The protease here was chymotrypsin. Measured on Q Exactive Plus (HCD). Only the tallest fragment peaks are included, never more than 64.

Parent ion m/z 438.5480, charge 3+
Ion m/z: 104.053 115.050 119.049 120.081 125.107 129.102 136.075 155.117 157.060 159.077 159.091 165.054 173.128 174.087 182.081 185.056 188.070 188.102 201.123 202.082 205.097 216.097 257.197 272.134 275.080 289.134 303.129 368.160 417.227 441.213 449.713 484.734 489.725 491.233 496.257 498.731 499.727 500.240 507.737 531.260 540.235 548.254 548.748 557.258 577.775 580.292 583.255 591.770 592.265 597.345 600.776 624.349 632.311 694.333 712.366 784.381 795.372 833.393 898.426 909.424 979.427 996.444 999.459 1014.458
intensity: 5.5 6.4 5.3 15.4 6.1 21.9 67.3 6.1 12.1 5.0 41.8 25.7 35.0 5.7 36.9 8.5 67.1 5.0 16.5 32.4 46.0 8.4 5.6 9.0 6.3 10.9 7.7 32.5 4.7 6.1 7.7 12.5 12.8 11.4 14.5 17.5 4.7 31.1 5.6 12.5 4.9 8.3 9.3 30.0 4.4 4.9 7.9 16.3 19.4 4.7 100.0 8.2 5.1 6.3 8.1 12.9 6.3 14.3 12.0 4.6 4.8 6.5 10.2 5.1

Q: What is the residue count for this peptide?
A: The peptide has 10 residues.

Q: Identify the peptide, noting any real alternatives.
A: LSNTNC(cam)KKYW (99%)

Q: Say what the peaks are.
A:
mz,ion
205.097,y1
368.160,y2
496.257,y3
624.349,y4
784.381,y5
898.426,y6
449.713,y6^2
999.459,y7
500.240,y7^2
557.258,y8^2
600.776,y9^2
201.123,b2
491.233,y7-H2O^2
548.254,y8-H2O^2
548.748,y8-NH3^2
591.770,y9-H2O^2
592.265,y9-NH3^2
173.128,a2
174.087,int SN-CO
188.102,int NT-CO
202.082,int SN
216.097,int NT
257.197,int KK
275.080,int NC(cam)
289.134,int C(cam)K
303.129,int SNT
417.227,int C(cam)KK
580.292,int C(cam)KKY
136.075,Imm-Y
159.091,Imm-W

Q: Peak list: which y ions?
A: y1, y2, y3, y4, y5, y6, y7, y8 and y9.